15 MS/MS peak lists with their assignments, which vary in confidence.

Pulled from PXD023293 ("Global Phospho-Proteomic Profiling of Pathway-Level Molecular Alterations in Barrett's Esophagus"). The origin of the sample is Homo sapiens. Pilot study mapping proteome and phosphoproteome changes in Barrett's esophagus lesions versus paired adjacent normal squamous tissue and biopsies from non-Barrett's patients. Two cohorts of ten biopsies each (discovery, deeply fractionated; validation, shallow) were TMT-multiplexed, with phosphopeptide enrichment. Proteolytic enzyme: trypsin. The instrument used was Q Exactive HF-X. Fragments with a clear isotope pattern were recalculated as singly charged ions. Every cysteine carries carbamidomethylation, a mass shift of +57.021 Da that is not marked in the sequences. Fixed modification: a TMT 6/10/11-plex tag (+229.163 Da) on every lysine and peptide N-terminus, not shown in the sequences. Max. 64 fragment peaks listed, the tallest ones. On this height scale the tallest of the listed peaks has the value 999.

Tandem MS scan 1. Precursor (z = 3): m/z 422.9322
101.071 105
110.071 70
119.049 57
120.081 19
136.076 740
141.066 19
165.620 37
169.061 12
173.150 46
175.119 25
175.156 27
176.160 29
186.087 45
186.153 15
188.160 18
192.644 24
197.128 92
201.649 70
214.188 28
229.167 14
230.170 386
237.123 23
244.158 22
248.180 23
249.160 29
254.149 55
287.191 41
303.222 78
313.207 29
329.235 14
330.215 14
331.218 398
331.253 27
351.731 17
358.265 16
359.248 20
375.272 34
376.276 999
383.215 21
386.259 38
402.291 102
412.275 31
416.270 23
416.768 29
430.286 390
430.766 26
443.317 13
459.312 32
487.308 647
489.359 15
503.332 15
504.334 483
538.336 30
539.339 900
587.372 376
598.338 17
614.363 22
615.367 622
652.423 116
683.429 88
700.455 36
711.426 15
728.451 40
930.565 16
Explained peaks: y1+ 376.276; y2+ 539.339; imm. Y 136.076; b3+ 487.308; b4+ 615.367; b1+ 331.218; b2+ 430.286; intact tag 230.170; a4+ 587.372; y3+ 652.423; imm. Q 101.071; a2+ 402.291; a1+ 303.222; internal GQ 186.087; b5+ 728.451; a5+ 700.455; a3+ 459.312; b2-H2O+ 412.275; y1-NH3+ 359.248; b4-NH3+ 598.338; y1-H2O+ 358.265; b5-NH3+ 711.426
First choice: TVGQLYK
How sure: high
PTMs: only the fixed ones
Elemental formula: C53[13C]8H101N11[15N]2O15
Precursor neutral mass: 1265.775 Da

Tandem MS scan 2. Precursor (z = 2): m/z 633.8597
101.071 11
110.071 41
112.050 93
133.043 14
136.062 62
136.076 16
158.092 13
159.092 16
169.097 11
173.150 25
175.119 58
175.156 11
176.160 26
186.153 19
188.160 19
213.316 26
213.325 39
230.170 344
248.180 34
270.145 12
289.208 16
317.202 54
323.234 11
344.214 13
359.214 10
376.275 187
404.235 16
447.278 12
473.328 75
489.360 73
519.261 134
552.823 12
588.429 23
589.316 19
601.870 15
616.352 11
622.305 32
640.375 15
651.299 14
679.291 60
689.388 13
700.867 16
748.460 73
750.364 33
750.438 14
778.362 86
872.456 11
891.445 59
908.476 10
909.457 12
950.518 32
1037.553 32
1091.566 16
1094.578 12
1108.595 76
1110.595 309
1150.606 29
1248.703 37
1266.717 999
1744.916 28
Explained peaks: precursor+ 1266.717; intact tag 230.170; y1+ 376.275; b3+ 519.261; b5+ 778.362; y4+ 748.460; y2+ 489.360; b4+ 679.291; b6+ 891.445; b1+ 317.202; a5+ 750.364; y6+ 950.518; y3+ 588.429; b2+ 404.235; a1+ 289.208; imm. C(cam) 133.043; a4+ 651.299
First choice: SSDCVIK
How sure: high
PTMs: only the fixed ones
Elemental formula: C48[13C]8H97N11[15N]2O17S
Precursor neutral mass: 1265.705 Da

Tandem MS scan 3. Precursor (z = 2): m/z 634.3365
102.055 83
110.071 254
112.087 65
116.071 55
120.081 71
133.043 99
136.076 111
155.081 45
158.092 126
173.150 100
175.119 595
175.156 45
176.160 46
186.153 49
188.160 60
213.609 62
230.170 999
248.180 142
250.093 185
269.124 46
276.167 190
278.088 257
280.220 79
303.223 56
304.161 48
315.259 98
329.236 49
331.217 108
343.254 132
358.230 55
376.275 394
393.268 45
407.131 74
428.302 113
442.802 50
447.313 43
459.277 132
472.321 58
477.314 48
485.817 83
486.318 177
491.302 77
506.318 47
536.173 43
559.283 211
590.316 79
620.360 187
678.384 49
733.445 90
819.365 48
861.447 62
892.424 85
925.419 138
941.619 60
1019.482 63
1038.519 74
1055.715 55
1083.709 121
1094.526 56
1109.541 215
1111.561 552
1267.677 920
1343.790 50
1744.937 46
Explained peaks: intact tag 230.170; y1+ 175.119; b3+ 620.360; y7+ 925.419; b1+ 343.254; y1-NH3+ 158.092; imm. Y 136.076; imm. C(cam) 133.043; a1+ 315.259; b4+ 733.445; imm. E 102.055; imm. R-NH3 112.087; y2+ 304.161; b2+ 506.318
First choice: IYNLCAER
How sure: high
PTMs: only the fixed ones
Elemental formula: C52[13C]4H91N14[15N]O16S
Precursor neutral mass: 1266.658 Da

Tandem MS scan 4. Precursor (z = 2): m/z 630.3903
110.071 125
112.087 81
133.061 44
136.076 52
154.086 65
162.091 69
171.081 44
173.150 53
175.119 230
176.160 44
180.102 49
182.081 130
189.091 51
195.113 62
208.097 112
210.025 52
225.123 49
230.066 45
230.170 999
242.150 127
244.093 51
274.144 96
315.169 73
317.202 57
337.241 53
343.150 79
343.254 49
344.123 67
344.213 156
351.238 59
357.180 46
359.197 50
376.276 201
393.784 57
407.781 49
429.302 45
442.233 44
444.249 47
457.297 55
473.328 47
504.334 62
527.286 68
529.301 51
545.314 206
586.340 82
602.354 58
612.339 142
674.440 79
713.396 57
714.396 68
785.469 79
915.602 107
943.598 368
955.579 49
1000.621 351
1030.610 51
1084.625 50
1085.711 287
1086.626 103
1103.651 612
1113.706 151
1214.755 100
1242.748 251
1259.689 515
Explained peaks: intact tag 230.170; y1+ 376.276; b1+ 344.213; b3+ 586.340; y5-H2O+ 785.469; y4+ 674.440; y2+ 504.334; b2+ 457.297; a2+ 429.302
First choice: NLEGLQK
How sure: fairly high
PTMs: only the fixed ones
Elemental formula: C50[13C]8H100N12[15N]2O16
Precursor neutral mass: 1258.766 Da

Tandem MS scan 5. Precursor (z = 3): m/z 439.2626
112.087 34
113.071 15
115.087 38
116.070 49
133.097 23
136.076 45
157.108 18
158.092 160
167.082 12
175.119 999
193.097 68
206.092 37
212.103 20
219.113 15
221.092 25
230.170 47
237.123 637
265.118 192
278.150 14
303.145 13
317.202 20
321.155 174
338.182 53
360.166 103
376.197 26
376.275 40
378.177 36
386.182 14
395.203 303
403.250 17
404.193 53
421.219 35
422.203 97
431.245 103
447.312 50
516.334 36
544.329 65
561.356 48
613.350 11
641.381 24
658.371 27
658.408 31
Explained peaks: b2+ 431.245; b3+ 544.329; y2+ 447.312; y3+ 561.356; intact tag 230.170; y1+ 376.275; a3+ 516.334; y4+ 658.408; b4+ 658.371; y4-NH3+ 641.381; b1+ 317.202; a2+ 403.250
First choice: SNLNPNAK
How sure: fairly high
PTMs: only the fixed ones
Elemental formula: C51[13C]8H100N14[15N]2O17
Precursor neutral mass: 1314.766 Da

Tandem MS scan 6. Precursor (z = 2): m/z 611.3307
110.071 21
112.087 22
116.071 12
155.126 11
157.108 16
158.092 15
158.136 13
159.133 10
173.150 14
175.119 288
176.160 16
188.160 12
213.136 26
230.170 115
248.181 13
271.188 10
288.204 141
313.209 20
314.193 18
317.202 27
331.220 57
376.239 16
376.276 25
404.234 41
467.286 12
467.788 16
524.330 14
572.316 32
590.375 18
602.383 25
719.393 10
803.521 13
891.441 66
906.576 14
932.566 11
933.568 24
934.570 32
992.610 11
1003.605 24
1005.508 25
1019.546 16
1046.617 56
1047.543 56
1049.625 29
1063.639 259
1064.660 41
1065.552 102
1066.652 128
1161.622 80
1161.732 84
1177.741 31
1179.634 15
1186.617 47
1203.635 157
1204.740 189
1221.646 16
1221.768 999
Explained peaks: y1+ 175.119; intact tag 230.170; b7+ 891.441; y2+ 331.220; b8+ 1047.543; b2+ 404.234; b1+ 317.202; imm. R-NH3 112.087; y2-H2O+ 313.209; y2-NH3+ 314.193; a8+ 1019.546; precursor+ 1221.646; y1-H2O+ 157.108; a2+ 376.239; y1-NH3+ 158.092; b5+ 719.393
First choice: SSPAFGDRR
How sure: high
PTMs: only the fixed ones
Elemental formula: C49[13C]4H85N16[15N]O16
Precursor neutral mass: 1220.647 Da

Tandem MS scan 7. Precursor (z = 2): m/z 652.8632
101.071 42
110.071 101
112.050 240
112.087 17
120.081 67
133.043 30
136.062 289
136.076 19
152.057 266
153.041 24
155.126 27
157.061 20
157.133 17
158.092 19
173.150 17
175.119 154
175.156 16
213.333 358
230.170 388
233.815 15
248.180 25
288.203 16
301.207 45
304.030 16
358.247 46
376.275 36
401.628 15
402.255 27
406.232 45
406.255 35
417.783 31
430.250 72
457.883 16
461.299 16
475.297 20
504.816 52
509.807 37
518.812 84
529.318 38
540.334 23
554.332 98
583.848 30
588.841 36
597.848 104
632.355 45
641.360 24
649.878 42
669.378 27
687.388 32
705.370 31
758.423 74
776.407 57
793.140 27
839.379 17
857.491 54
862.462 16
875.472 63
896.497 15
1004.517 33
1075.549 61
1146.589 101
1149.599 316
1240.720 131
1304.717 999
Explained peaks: precursor+ 1304.717; intact tag 230.170; y1+ 175.119; b6+ 758.423; b2+ 430.250; y8+ 875.472; y7+ 776.407; b7+ 857.491; b1+ 301.207; b3+ 529.318; y9+ 1004.517; b5+ 687.388; y6+ 705.370; imm. C(cam) 133.043; a2+ 402.255; b5-H2O+ 669.378; y1-NH3+ 158.092; imm. R-NH3 112.087; y2+ 288.203
First choice: AEVASAVCLR
How sure: fairly high
PTMs: only the fixed ones
Elemental formula: C52[13C]4H98N15[15N]O17S
Precursor neutral mass: 1303.712 Da

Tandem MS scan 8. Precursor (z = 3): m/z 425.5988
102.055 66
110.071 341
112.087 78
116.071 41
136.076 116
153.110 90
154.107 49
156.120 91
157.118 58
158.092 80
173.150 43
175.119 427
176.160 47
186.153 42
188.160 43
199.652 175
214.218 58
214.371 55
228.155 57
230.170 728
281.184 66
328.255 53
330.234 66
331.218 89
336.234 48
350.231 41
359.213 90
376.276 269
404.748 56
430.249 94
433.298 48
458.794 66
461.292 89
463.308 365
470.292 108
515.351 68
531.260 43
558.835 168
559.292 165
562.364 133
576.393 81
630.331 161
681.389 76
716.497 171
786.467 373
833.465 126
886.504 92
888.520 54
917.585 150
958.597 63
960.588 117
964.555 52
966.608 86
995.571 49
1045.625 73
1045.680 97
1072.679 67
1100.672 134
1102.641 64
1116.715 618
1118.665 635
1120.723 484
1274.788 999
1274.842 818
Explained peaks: precursor+ 1274.788; intact tag 230.170; y1+ 175.119; y4+ 716.497; b3+ 559.292; b4+ 630.331; b6+ 1100.672; b2+ 430.249; b1+ 359.213; a1+ 331.218; y1-NH3+ 158.092; imm. R-NH3 112.087; y2-NH3+ 515.351; a6+ 1072.679; y6++ 458.794; imm. E 102.055
First choice: EAEALKR
How sure: low
Could also be: EAEAIKR [very low]
Leucine and isoleucine cannot be told apart here.
Precursor neutral mass: 1273.775 Da

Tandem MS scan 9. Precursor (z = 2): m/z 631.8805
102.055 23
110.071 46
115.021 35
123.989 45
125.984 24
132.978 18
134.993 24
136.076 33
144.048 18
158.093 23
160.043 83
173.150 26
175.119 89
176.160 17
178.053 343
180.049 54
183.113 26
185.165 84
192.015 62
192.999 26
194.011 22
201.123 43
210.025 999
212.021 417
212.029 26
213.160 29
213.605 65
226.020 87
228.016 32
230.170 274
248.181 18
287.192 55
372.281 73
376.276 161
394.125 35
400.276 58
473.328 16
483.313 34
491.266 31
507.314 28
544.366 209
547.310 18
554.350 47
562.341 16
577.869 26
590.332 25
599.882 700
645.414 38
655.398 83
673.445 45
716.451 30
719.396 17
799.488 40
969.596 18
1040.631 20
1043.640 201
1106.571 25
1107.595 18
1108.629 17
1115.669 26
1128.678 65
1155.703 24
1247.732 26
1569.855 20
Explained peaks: precursor-CH4SO++ 599.882; intact tag 230.170; y3+ 544.366; y1+ 376.276; b5-CH4SO+ 655.398; a2+ 372.281; b2+ 400.276; b1+ 287.192; b4-CH4SO+ 554.350; y6-CH4SO+ 799.488; y4+ 645.414; b3-CH4SO+ 483.313; y5+ 716.451; b3+ 547.310; b5+ 719.396
First choice: GLM[Oxidation]ATPAK
How sure: fairly high
PTMs: oxidation on M3
Elemental formula: C50[13C]8H101N11[15N]2O15S
Precursor neutral mass: 1261.746 Da

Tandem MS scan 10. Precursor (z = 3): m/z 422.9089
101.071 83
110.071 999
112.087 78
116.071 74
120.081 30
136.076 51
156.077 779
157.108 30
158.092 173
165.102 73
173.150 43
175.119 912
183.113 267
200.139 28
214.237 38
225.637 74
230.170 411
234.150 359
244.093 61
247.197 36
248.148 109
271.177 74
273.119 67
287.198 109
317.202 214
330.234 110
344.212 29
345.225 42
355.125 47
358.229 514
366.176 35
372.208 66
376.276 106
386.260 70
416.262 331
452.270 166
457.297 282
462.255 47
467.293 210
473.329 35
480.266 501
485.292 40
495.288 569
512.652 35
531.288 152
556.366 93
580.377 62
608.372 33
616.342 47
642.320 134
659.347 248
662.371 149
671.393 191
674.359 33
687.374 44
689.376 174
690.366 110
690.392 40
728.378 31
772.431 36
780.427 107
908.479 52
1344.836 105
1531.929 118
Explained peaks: imm. H 110.071; y1+ 175.119; b2+ 495.288; b1+ 358.229; intact tag 230.170; y4+ 416.262; y6+ 659.347; a2+ 467.293; y1-NH3+ 158.092; y5+ 531.288; y6-NH3+ 642.320; a1+ 330.234; b2++ 248.148; imm. Q 101.071; imm. R-NH3 112.087; y2-NH3+ 271.177; a3+ 580.377; internal QD 244.093; b6+ 908.479; y7+ 772.431; b3+ 608.372; y1-H2O+ 157.108
First choice: QHIQDGALR
How sure: high
PTMs: only the fixed ones
Elemental formula: C51[13C]4H92N17[15N]O16
Precursor neutral mass: 1265.705 Da

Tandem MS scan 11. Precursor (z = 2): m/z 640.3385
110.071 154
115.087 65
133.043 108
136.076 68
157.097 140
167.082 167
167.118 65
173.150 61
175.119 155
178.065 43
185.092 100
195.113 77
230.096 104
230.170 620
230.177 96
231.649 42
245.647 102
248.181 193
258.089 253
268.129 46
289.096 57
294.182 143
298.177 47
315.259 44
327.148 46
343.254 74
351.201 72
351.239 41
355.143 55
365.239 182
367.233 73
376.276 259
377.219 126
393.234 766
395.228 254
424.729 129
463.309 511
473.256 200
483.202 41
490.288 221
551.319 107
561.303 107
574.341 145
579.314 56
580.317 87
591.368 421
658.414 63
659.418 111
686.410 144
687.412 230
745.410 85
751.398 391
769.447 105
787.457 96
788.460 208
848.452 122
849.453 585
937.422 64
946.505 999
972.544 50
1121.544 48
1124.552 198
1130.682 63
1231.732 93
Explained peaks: intact tag 230.170; y1+ 175.119; imm. C(cam) 133.043; b4+ 745.410; b1+ 343.254; y7+ 937.422; a1+ 315.259
First choice: LLCEVCTR
How sure: low
Precursor neutral mass: 1278.662 Da

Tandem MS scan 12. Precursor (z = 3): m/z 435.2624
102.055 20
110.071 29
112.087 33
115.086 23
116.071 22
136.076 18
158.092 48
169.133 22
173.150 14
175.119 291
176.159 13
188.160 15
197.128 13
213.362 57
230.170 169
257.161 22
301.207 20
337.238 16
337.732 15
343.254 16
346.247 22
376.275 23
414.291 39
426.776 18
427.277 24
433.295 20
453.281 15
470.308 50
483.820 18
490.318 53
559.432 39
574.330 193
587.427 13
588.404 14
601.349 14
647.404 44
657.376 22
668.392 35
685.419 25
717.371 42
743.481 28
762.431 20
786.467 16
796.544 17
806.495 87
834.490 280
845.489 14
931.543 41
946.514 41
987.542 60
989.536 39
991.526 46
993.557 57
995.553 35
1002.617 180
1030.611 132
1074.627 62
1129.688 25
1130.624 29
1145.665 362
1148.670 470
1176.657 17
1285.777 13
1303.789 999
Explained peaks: intact tag 230.170; y3+ 490.318; b2+ 414.291; b4-NH3+ 668.392; imm. R-NH3 112.087; b4+ 685.419; y1+ 376.275; y2+ 433.295; imm. E 102.055; b1+ 343.254; y4-H2O+ 601.349
First choice: IARDEGGK
How sure: fairly high
PTMs: only the fixed ones
Elemental formula: C50[13C]8H100N14[15N]2O17
Precursor neutral mass: 1302.765 Da

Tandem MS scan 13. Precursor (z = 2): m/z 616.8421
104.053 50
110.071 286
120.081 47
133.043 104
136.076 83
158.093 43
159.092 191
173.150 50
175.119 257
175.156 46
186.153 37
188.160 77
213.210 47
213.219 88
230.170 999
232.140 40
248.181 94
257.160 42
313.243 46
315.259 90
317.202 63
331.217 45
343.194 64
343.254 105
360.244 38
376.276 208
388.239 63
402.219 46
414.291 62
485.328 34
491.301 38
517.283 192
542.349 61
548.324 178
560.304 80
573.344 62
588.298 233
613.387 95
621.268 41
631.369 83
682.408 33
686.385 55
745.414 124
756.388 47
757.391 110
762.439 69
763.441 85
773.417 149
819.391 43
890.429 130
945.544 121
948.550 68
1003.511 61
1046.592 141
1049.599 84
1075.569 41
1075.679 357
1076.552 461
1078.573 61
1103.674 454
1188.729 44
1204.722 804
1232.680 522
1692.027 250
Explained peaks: intact tag 230.170; precursor+ 1232.680; y1+ 175.119; imm. W 159.092; b6+ 773.417; y8+ 890.429; b1+ 343.254; imm. C(cam) 133.043; b5+ 613.387; a1+ 315.259; b2+ 414.291; b4+ 542.349; y1-NH3+ 158.093; y7+ 819.391; y2-NH3+ 257.160; b3+ 485.328
First choice: LAAGACWVR
How sure: fairly high
PTMs: only the fixed ones
Elemental formula: C52[13C]4H90N15[15N]O13S
Precursor neutral mass: 1231.670 Da

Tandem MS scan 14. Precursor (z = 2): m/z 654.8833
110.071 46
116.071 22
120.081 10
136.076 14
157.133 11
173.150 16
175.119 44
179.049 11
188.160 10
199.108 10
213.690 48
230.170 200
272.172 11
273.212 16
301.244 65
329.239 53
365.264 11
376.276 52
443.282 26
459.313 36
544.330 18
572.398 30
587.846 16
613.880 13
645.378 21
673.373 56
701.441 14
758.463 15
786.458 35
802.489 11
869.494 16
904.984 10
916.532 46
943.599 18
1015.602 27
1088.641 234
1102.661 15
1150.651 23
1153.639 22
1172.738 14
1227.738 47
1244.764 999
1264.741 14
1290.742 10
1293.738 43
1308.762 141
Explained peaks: intact tag 230.170; precursor+ 1308.762; a1+ 301.244; b4+ 673.373; b1+ 329.239; y1+ 376.276; y6-CH4SO+ 916.532; y2-CH4SO+ 459.313; b5+ 786.458; y3-CH4SO+ 572.398; b2+ 443.282; a4+ 645.378; b3+ 544.330; b6-CH4SO+ 869.494; a5+ 758.463; y4-CH4SO+ 701.441; y5-CH4SO+ 802.489
First choice: VNTELM[Oxidation]K
How sure: fairly high
PTMs: oxidation on M6
Elemental formula: C51[13C]8H103N11[15N]2O17S
Precursor neutral mass: 1307.752 Da

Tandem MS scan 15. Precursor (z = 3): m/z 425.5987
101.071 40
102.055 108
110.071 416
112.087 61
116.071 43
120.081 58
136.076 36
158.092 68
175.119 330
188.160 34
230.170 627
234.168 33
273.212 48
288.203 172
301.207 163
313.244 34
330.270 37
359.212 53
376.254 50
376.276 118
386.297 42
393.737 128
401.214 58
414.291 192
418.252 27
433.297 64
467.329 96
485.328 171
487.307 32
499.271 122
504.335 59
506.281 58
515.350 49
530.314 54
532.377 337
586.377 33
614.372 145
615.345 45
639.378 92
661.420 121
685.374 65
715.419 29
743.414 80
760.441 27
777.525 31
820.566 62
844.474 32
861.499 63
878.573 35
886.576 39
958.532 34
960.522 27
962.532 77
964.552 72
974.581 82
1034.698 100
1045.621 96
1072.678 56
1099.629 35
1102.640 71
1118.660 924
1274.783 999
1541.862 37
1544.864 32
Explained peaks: precursor+ 1274.783; intact tag 230.170; y2+ 532.377; y1+ 175.119; b2+ 414.291; b3+ 485.328; b1+ 301.207; b4+ 614.372; y3+ 661.420; imm. E 102.055; y6+ 974.581; b5+ 743.414; y1-NH3+ 158.092; y5+ 861.499; imm. R-NH3 112.087; y2-NH3+ 515.350; a1+ 273.212; a2+ 386.297; a4+ 586.377; y5-NH3+ 844.474; a5+ 715.419
First choice: AIAEEKR
How sure: high
PTMs: only the fixed ones
Elemental formula: C50[13C]8H101N13[15N]2O16
Precursor neutral mass: 1273.774 Da